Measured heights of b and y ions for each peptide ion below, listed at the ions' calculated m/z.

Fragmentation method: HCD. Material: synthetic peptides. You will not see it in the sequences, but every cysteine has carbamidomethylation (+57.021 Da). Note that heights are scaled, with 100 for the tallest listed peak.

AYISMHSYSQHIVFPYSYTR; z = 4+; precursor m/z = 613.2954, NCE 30
BEGIN PEAKS
175.119[11] (y1)
235.108[35] (b2)
263.635[2] (y4++)
276.167[11] (y2)
348.192[4] (b3)
393.693[15] (y6++)
439.230[21] (y3)
467.227[6] (y7++)
526.262[100] (y4)
628.972[5] (y15+++)
641.833[5] (y10++)
642.307[27] (b16+++)
653.288[42] (b11++)
672.653[2] (y16+++)
689.325[31] (y5)
701.663[10] (y17+++)
703.323[2] (b6)
705.862[1] (y11++)
709.830[36] (b12++)
739.358[20] (y18+++)
759.354[62] (b19+++)
759.364[62] (b13++)
786.378[62] (y6)
793.712[4] (y19+++)
832.898[41] (b14++)
874.426[13] (y14++)
933.446[43] (y7)
942.955[9] (y15++)
1008.475[2] (y16++)
1032.515[45] (y8)
1051.991[4] (y17++)
1145.599[11] (y9)
1168.509[6] (b10)
END PEAKS

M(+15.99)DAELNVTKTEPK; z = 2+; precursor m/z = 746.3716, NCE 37
BEGIN PEAKS
147.113[15] (y1)
244.166[100] (y2)
263.070[91] (b2)
334.107[73] (b3)
373.208[5] (y3)
463.149[31] (b4)
474.256[20] (y4)
515.301[4] (y9++)
576.233[7] (b5)
579.822[1] (y10++)
602.351[17] (y5)
615.340[5] (y11++)
672.854[2] (y12++)
690.276[5] (b6)
703.398[40] (y6)
789.345[5] (b7)
802.467[19] (y7)
916.510[42] (y8)
1029.594[30] (y9)
1119.535[1] (b10)
1158.636[16] (y10)
1229.674[9] (y11)
1248.578[2] (b11)
1344.701[3] (y12)
END PEAKS

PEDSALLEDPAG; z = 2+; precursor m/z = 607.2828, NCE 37
BEGIN PEAKS
147.076[7] (y2)
227.103[19] (b2)
244.129[100] (y3)
342.130[65] (b3)
359.156[17] (y4)
429.162[13] (b4)
500.199[37] (b5)
613.283[42] (b6)
726.367[10] (b7)
855.409[4] (b8)
970.436[16] (b9)
END PEAKS

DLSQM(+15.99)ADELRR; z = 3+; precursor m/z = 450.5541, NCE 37
BEGIN PEAKS
166.114[1] (y2++)
175.119[96] (y1)
222.656[34] (y3++)
229.118[36] (b2)
287.177[100] (y4++)
316.150[3] (b3)
331.220[4] (y2)
344.690[16] (y5++)
380.209[46] (y6++)
444.304[14] (y3)
453.727[18] (y7++)
517.756[6] (y8++)
561.272[33] (y9++)
573.347[23] (y4)
688.374[6] (y5)
759.411[8] (y6)
END PEAKS

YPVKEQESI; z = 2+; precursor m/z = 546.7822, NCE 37
BEGIN PEAKS
132.102[86] (y1)
219.134[100] (y2)
261.123[59] (b2)
348.177[6] (y3)
360.192[22] (b3)
367.190[8] (y6++)
437.719[2] (b7++)
465.251[38] (y8++)
476.235[6] (y4)
488.287[10] (b4)
605.278[3] (y5)
617.329[13] (b5)
733.373[64] (y6)
745.388[15] (b6)
832.441[46] (y7)
874.430[13] (b7)
929.494[33] (y8)
961.463[10] (b8)
END PEAKS

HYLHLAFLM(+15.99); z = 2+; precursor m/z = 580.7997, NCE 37
BEGIN PEAKS
166.053[100] (y1)
276.140[35] (b4++)
279.137[47] (y2)
301.130[25] (b2)
332.682[75] (b5++)
368.200[85] (b6++)
414.214[30] (b3)
426.206[5] (y3)
441.735[7] (b7++)
497.243[3] (y4)
551.273[74] (b4)
664.357[18] (b5)
735.394[38] (b6)
882.462[16] (b7)
995.546[3] (b8)
END PEAKS